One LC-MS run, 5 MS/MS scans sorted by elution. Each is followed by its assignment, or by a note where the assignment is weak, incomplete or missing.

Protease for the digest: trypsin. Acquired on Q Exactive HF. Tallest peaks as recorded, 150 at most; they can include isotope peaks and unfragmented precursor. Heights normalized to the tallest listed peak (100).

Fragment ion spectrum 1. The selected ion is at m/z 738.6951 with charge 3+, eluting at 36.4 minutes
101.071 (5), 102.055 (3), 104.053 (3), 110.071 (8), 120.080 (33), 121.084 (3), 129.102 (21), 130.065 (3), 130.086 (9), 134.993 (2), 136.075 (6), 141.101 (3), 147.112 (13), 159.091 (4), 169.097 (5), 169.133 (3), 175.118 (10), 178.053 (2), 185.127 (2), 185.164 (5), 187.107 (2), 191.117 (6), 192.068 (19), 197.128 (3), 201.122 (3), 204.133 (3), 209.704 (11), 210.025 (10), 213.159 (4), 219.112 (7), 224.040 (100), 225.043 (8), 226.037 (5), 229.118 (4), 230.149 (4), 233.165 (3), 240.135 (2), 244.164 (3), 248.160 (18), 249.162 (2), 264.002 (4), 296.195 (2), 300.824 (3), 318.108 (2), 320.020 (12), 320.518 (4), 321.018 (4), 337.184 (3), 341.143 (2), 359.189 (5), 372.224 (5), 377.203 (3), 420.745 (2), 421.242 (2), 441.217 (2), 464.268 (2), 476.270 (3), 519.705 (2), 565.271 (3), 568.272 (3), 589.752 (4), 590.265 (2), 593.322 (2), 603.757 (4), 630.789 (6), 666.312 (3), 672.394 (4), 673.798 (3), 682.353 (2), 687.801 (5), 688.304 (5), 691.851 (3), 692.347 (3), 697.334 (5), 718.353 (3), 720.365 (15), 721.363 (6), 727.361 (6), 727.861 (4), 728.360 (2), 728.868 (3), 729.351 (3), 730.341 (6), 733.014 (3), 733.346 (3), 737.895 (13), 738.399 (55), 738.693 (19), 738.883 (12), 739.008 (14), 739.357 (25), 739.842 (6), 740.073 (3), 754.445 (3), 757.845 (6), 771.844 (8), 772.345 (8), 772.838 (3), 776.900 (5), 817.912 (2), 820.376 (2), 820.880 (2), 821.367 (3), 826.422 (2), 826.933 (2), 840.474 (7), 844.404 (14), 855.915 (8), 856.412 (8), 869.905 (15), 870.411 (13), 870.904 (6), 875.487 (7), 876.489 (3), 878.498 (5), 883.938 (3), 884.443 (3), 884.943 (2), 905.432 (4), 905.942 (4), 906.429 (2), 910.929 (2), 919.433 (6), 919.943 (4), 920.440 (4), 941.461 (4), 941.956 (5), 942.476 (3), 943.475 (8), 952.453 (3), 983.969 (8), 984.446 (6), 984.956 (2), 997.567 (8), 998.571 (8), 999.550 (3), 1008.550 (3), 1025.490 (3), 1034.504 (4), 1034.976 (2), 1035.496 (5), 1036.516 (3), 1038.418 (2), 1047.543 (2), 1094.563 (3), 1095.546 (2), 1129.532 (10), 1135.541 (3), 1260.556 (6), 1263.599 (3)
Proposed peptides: unidentified

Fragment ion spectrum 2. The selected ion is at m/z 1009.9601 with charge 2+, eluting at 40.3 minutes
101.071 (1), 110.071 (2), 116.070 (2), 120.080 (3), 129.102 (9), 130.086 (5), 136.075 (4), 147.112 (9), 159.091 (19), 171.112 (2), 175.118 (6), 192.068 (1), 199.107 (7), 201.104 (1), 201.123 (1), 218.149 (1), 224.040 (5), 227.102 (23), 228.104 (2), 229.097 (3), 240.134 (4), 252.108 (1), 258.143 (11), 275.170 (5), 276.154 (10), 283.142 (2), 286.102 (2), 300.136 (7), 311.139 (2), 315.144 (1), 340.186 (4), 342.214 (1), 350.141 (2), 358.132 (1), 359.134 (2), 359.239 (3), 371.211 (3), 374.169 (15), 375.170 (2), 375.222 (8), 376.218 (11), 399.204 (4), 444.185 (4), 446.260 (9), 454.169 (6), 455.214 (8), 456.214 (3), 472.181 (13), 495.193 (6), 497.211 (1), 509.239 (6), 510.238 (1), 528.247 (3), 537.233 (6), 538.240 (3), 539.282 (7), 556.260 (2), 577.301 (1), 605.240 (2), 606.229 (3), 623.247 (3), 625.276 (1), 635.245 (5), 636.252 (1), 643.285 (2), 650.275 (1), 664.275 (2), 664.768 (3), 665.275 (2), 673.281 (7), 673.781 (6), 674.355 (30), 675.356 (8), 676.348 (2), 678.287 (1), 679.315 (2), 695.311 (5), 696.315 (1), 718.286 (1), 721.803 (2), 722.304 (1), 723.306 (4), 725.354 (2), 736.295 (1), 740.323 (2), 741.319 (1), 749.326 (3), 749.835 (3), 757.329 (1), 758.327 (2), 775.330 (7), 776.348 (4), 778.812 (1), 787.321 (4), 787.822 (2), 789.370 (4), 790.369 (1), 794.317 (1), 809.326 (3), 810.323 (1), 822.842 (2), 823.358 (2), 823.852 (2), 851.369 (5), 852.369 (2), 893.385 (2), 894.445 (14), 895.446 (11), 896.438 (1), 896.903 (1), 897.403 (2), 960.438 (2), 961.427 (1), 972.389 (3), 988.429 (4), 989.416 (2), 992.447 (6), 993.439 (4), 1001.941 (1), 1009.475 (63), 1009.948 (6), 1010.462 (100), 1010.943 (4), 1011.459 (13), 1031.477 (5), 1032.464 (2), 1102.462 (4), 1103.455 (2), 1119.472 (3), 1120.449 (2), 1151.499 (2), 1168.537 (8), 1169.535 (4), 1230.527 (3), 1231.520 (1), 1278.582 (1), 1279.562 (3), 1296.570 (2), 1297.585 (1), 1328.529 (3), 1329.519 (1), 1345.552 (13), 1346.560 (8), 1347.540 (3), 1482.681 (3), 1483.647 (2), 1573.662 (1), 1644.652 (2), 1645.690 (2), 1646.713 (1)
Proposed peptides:
- PEFYWQHNQDPMAVEK (firm, 99%)
Assignments:
* 101.07 = Q immonium
* 110.07 = H immonium
* 120.08 = F immonium
* 129.10 = y1-H2O
* 130.09 = y1-NH3
* 136.08 = Y immonium
* 147.11 = y1
* 159.09 = W immonium
* 171.11 = int AV
* 199.11 = a2
* 201.10 = int PM-CO
* 227.10 = b2
* 228.10 = b2 iso1
* 229.10 = int PM
* 252.11 = int HN
* 258.14 = y2-H2O
* 276.15 = y2
* 283.14 = int FY-CO
* 300.14 = int PMA
* 311.14 = int FY
* 315.14 = int WQ
* 358.13 = int NQD
* 374.17 = b3
* 375.17 = b3 iso1
* 375.22 = y3
* 399.20 = int PMAV
* 446.26 = y4
* 472.18 = int QDPM
* 495.19 = int HNQD
* 509.24 = a4
* 510.24 = a4 iso1
* 528.25 = int PMAVE
* 537.23 = b4
* 538.24 = b4 iso1
* 577.30 = y5
* 625.28 = int FYWQ
* 664.28 = b10-H2O 2+
* 664.77 = b10-NH3 2+
* 665.28 = b10-NH3 2+ iso1
* 673.28 = b10 2+
* 673.78 = b10 2+ iso1
* 674.36 = y6
* 675.36 = y6 iso1
* 695.31 = a5
* 696.32 = a5 iso1
* 721.80 = b11 2+
* 722.30 = b11 2+ iso1
* 723.31 = b5
* 778.81 = b12-NH3 2+
* 787.32 = b12 2+
* 787.82 = b12 2+ iso1
* 789.37 = y7
* 790.37 = y7 iso1
* 822.84 = b13 2+
* 851.37 = b6
* 852.37 = b6 iso1
* 896.90 = y14 2+
* 897.40 = y14 2+ iso1
* 960.44 = a7
* 961.43 = y15 2+
* 988.43 = b7
* 1009.95 = precursor 2+
* 1031.48 = y9
* 1102.46 = b8
* 1151.50 = y10-NH3
* 1168.54 = y10
* 1169.54 = y10 iso1
* 1230.53 = b9
* 1231.52 = b9 iso1
* 1278.58 = y11-H2O
* 1279.56 = y11-NH3
* 1328.53 = b10-NH3
* 1345.55 = b10
* 1346.56 = b10 iso1
* 1482.68 = y12
* 1573.66 = b12

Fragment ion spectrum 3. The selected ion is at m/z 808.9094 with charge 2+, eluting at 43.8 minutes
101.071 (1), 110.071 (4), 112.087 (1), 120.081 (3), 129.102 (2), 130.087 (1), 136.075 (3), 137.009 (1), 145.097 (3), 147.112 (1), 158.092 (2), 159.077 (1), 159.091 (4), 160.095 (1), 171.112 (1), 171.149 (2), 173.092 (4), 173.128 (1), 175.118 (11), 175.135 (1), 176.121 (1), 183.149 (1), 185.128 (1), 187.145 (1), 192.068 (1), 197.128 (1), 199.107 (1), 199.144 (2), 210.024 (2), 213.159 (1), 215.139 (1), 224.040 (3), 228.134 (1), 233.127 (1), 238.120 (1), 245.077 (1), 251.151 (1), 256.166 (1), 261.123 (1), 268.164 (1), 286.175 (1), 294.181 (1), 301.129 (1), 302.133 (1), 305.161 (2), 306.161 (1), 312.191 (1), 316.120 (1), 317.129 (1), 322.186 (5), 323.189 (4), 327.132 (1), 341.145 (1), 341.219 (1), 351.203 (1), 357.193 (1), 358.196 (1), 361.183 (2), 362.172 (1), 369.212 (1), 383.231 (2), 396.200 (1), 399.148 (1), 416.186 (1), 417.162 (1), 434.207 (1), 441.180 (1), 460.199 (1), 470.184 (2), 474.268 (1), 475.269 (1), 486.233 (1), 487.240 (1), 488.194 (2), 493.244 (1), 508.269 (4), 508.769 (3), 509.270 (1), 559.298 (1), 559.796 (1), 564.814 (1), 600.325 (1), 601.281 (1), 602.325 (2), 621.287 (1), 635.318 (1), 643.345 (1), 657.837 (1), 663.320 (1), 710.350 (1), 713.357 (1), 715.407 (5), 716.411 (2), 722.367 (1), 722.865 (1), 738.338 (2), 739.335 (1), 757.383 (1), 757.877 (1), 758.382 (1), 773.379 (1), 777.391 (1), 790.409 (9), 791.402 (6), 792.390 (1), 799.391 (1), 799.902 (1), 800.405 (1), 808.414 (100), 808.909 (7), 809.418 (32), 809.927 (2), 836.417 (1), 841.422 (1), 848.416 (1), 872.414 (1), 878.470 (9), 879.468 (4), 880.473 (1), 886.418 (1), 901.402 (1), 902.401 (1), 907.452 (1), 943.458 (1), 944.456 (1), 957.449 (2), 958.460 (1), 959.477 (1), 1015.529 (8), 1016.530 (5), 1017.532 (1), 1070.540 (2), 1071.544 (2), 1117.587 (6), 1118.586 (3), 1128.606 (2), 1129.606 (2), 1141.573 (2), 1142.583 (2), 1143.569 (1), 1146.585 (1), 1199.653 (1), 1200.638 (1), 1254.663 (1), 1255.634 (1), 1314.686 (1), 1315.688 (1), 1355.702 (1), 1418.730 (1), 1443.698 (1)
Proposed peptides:
- TAEDALHYLQLADR as its M+1 isotope (firm, 99%)
Assignments:
* 101.07 = Q immonium
* 110.07 = H immonium
* 112.09 = R-NH3 immonium
* 136.08 = Y immonium
* 145.10 = a2
* 158.09 = y1-NH3
* 173.09 = b2
* 175.12 = y1
* 176.12 = y1 iso1
* 185.13 = int AL
* 245.08 = int ED
* 251.15 = int LH
* 301.13 = int HY
* 302.13 = b3
* 322.19 = int ALH
* 361.18 = y3
* 399.15 = b4-H2O
* 417.16 = b4
* 460.20 = a5
* 470.18 = b5-H2O
* 474.27 = y4
* 475.27 = y4 iso1
* 488.19 = b5
* 508.27 = y8 2+
* 508.77 = y8 2+ iso1
* 509.27 = y8 2+ iso2
* 564.81 = y9 2+
* 600.33 = y10 2+
* 601.28 = b6
* 602.33 = y5
* 657.84 = y11 2+
* 710.35 = a7
* 713.36 = y12-H2O 2+
* 715.41 = y6
* 716.41 = y6 iso1
* 722.37 = y12 2+
* 722.87 = y12 2+ iso1
* 738.34 = b7
* 739.34 = b7 iso1
* 799.39 = precursor-H2O 2+
* 799.90 = precursor-NH3 2+
* 800.41 = precursor-NH3 2+ iso1
* 878.47 = y7
* 879.47 = y7 iso1
* 880.47 = y7 iso2
* 901.40 = b8
* 902.40 = b8 iso1
* 1015.53 = y8
* 1016.53 = y8 iso1
* 1017.53 = y8 iso2
* 1128.61 = y9
* 1129.61 = y9 iso1
* 1199.65 = y10
* 1255.63 = b11
* 1314.69 = y11
* 1315.69 = y11 iso1
* 1443.70 = y12

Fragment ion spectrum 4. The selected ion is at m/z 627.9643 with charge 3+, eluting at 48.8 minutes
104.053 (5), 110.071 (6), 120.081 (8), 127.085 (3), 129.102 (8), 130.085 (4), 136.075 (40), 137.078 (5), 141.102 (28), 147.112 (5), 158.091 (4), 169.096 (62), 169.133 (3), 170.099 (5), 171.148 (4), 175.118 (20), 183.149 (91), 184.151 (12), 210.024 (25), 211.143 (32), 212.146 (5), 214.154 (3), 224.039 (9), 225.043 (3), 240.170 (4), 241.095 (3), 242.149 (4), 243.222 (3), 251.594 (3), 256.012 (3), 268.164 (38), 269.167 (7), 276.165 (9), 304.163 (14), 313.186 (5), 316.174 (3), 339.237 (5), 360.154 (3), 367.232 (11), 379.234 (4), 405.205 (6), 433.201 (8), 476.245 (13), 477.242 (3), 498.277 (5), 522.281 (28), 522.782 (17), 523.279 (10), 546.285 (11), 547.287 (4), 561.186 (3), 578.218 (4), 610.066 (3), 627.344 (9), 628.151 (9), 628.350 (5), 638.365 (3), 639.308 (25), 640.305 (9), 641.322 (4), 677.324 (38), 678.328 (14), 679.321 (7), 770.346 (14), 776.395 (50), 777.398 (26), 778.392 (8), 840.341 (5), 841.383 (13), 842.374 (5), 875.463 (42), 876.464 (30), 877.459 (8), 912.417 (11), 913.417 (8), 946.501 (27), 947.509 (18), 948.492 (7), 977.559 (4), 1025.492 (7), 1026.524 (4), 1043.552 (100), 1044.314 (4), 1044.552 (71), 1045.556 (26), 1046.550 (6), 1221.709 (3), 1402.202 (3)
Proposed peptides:
- YDANQVYLAAMYAETR as its M+3 isotope (firm, 98%)
Assignments:
* 104.05 = M immonium
* 136.08 = Y immonium
* 137.08 = Y immonium iso1
* 158.09 = y1-NH3
* 175.12 = y1
* 276.17 = y2
* 405.21 = y3
* 476.25 = y4
* 639.31 = y5
* 640.31 = y5 iso1
* 770.35 = y6
* 841.38 = y7
* 912.42 = y8
* 913.42 = y8 iso1
* 1025.49 = y9

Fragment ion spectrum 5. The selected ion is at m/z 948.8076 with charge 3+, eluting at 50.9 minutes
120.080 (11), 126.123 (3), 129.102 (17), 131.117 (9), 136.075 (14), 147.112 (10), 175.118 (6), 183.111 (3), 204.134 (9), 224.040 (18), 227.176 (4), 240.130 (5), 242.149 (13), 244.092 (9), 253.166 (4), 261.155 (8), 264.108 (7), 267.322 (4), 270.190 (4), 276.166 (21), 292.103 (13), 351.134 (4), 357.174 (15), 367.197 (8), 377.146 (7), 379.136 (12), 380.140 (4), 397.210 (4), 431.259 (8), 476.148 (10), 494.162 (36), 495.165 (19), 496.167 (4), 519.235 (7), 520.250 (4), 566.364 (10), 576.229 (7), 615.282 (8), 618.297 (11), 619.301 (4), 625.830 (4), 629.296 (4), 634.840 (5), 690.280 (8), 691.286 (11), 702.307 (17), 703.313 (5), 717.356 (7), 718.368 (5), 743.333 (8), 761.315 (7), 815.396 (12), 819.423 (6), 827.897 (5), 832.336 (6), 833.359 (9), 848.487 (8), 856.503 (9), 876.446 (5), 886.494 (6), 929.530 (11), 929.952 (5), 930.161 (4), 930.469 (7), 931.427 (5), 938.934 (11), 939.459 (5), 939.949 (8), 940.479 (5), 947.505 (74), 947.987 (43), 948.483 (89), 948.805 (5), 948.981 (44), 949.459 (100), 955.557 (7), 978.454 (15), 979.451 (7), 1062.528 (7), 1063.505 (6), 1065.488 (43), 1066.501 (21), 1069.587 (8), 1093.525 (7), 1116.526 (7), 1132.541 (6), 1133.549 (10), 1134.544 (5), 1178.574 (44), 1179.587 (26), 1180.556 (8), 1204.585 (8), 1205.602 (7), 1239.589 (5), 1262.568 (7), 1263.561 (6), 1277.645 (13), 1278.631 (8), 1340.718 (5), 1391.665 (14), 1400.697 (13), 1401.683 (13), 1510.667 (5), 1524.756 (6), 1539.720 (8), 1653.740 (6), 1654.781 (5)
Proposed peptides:
- LRPYLGVGVNYTTFFDEKFNDYGK as its M+1 isotope (good, 90%)
Assignments:
* 120.08 = F immonium
* 129.10 = y1-H2O
* 136.08 = Y immonium
* 147.11 = y1
* 175.12 = b3-H2O 2+
* 204.13 = y2
* 253.17 = b2-NH3
* 270.19 = b2
* 367.20 = y3
* 743.33 = y6
* 856.50 = b8
* 955.56 = b9
* 1063.51 = y18-H2O 2+
* 1262.57 = y10
* 1263.56 = y10 iso1
* 1510.67 = y12